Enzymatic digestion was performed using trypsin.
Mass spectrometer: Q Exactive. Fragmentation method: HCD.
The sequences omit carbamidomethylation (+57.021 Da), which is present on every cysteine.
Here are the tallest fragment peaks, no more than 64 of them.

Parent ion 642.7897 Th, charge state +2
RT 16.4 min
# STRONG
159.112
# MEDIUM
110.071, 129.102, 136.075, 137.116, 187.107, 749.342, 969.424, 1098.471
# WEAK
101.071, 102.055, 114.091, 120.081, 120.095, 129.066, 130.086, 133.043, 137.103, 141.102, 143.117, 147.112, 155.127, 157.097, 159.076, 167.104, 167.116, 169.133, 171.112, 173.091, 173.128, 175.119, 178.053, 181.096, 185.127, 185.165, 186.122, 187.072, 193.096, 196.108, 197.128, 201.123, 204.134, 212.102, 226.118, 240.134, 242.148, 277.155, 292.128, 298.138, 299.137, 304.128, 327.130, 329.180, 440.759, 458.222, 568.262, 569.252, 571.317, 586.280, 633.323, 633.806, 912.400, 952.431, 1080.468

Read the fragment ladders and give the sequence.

The precursor is at m/z 642.7897, its charge is 2+, and its neutral mass is 1283.565 Da.

y series | from C-terminus | start H2O + H+ (19.018):
y1 185.127: +166.109 = R(+10.01)
y2 242.148: +57.021 = G
y3 329.180: +87.032 = S
y4 458.222: +129.042 = E
y5 586.280: +128.058 = Q
y6 749.342: +163.062 = Y
y7 912.400: +163.058 = Y
y8 969.424: +57.024 = G
y9 1098.471: +129.047 = E
Last y ion to MH+: 186.10 = possibly S + V

Together the steps give <gap 186.10>EGYYQESGR[Label:13C(6)15N(4)], with each open stretch written as its mass.

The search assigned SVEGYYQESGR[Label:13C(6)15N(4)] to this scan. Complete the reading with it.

186.10 Da is SV, whose residues add up to 186.100.
Its calculated mass is 1283.566 Da, and the precursor gives 1283.565.

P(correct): 0.99
Peak assignments: [(101.071, "imm(Q)"), (102.055, "imm(E)"), (136.075, "imm(Y)"), (159.076, "int. EG-CO"), (159.112, "a2"), (167.116, "y1-H2O"), (185.127, "y1"), (187.072, "int. EG"), (187.107, "b2"), (242.148, "y2"), (292.128, "int. YQ"), (298.138, "b3-H2O"), (329.180, "y3"), (458.222, "y4"), (569.252, "y5-NH3"), (586.280, "y5"), (749.342, "y6"), (912.400, "y7"), (969.424, "y8"), (1080.468, "y9-H2O"), (1098.471, "y9")]